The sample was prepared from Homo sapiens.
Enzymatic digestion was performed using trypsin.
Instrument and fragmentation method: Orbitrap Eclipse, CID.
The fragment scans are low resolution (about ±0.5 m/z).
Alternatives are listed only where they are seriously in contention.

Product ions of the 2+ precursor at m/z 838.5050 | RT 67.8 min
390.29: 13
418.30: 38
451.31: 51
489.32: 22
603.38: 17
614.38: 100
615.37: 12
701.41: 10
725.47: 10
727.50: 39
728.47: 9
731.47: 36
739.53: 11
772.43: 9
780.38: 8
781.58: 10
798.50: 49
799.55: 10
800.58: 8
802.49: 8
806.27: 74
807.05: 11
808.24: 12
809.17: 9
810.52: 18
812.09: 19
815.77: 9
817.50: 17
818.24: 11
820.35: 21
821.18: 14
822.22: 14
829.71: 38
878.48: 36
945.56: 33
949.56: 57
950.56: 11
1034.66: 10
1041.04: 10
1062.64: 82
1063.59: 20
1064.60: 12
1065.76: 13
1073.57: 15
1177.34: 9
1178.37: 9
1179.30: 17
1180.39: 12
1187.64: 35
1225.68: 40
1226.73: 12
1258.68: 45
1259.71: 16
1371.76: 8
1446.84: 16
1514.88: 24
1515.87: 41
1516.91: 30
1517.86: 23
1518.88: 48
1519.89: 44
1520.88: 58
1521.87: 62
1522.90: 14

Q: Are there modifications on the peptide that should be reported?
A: Yes. To be listed: a TMTpro tag on the N-terminus and a TMTpro tag on K9.

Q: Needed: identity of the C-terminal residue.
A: The residue is lysine (K).

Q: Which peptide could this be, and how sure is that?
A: [TMTpro]-LANQFAIYK[TMTpro]
Reliability: 0.99

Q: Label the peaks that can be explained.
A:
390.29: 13 a1+
418.30: 38 b1+
451.31: 51 y1+
489.32: 22 b2+
603.38: 17 b3+
614.38: 100 y2+
615.37: 12 y2+ isotope
701.41: 10 unknown
725.47: 10 unknown
727.50: 39 y3+
728.47: 9 y3+ isotope
731.47: 36 b4+
739.53: 11 unknown
772.43: 9 unknown
780.38: 8 unknown
781.58: 10 unknown
798.50: 49 y4+
799.55: 10 y4+ isotope
800.58: 8 unknown
802.49: 8 unknown
806.27: 74 unknown
807.05: 11 unknown
808.24: 12 unknown
809.17: 9 unknown
810.52: 18 unknown
812.09: 19 unknown
815.77: 9 unknown
817.50: 17 unknown
818.24: 11 unknown
820.35: 21 unknown
821.18: 14 unknown
822.22: 14 unknown
829.71: 38 precursor-H2O++
878.48: 36 b5+
945.56: 33 y5+
949.56: 57 b6+
950.56: 11 b6+ isotope
1034.66: 10 a7+
1041.04: 10 unknown
1062.64: 82 b7+
1063.59: 20 b7+ isotope
1064.60: 12 unknown
1065.76: 13 unknown
1073.57: 15 y6+
1177.34: 9 unknown
1178.37: 9 unknown
1179.30: 17 unknown
1180.39: 12 unknown
1187.64: 35 y7+
1225.68: 40 b8+
1226.73: 12 b8+ isotope
1258.68: 45 y8+
1259.71: 16 y8+ isotope
1371.76: 8 unknown
1446.84: 16 unknown
1514.88: 24 unknown
1515.87: 41 unknown
1516.91: 30 unknown
1517.86: 23 unknown
1518.88: 48 unknown
1519.89: 44 unknown
1520.88: 58 unknown
1521.87: 62 unknown
1522.90: 14 unknown

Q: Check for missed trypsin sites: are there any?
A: No missed sites.

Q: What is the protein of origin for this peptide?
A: Leucine-rich PPR motif-containing protein, mitochondrial (LRPPRC, P42704), residues 1244 to 1252.

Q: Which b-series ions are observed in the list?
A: b1, b2, b3, b4, b5, b6, b7 and b8.